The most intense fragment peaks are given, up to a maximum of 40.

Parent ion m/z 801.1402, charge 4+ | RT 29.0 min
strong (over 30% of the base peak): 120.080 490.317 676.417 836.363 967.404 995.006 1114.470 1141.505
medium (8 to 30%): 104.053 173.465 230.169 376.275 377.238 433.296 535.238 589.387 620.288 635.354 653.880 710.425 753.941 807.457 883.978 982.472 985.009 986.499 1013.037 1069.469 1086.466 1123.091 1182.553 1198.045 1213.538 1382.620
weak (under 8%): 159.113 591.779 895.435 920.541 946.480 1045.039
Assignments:
y1	376.275
y2	490.317
y3	589.387
y4	676.417
y5	807.457
y6	920.541
y15++	946.480
y16++	995.006
b4	620.288
b6	836.363
b7	967.404
b8	1114.470
b9	1213.538
b19++	1141.505
b20++	1198.045
y16-NH3++	986.499
immonium M	104.053
immonium F	120.080
whole tag	230.169
ID: [+229.1629]-DSGMTDMFVPC[+57.0215]GGRPESIDLMSVNK[+229.1629] [99%]
Modifications: a TMT 6/10/11-plex tag on the N-terminus, carbamidomethylation on C11 and a TMT 6/10/11-plex tag on K25
Calculated monoisotopic mass: 3200.5380 Da
Error: -2.0 ppm
Bonds covered: 12 of 24
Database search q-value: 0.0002
Protein: NAD-specific glutamate dehydrogenase (CTHT_0027020, G0S6V6)
Residues: 866-890
Protein's organism: Chaetomium thermophilum
Observed mass: 3200.532 Da

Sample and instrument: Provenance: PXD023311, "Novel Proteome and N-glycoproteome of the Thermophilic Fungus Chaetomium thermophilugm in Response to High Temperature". The origin of the sample is Thermochaetoides thermophila. Sample conditions: strain: CGMCC 3.17990; material: mycelium; medium: CCM medium; time: 3 days growth; temperature: 30, 50 and 55 °C mixed in one TMT set; fraction: 3. Protease: trypsin. Acquired on Q Exactive Plus with HCD.